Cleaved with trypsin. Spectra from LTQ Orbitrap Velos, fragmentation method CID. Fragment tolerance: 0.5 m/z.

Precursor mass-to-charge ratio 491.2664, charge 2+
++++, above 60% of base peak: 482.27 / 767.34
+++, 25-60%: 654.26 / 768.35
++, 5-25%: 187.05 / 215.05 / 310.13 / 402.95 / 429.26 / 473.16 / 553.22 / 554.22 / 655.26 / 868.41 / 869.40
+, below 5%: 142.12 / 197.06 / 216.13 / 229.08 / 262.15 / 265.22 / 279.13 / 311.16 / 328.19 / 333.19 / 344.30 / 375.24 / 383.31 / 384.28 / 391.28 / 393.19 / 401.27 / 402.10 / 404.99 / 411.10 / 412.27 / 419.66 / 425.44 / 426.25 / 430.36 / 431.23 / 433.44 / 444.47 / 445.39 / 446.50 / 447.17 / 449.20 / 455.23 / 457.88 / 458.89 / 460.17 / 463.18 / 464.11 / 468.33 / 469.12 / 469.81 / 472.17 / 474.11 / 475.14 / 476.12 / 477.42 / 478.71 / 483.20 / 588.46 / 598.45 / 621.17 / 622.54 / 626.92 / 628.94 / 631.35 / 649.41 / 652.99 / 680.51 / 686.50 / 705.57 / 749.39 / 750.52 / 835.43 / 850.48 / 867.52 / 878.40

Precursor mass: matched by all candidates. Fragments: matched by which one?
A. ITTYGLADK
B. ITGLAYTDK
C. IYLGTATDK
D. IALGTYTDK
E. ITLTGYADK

E. b and y ion matches: 9 for A, 6 for B, 5 for C, 4 for D and 12 for E.

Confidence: almost certain
Interpreted peaks:
* 187.05 = a2
* 197.06 = b2-H2O
* 215.05 = b2
* 310.13 = b3-H2O
* 333.19 = y3
* 384.28 = y7++
* 401.27 = a4
* 429.26 = b4
* 430.36 = b4 iso1
* 482.27 = p-H2O++
* 553.22 = y5
* 554.22 = y5 iso1
* 631.35 = b6-H2O
* 654.26 = y6
* 655.26 = y6 iso1
* 749.39 = y7-H2O
* 750.52 = y7-H2O iso1
* 767.34 = y7
* 768.35 = y7 iso1
* 835.43 = b8
* 868.41 = y8
* 869.40 = y8 iso1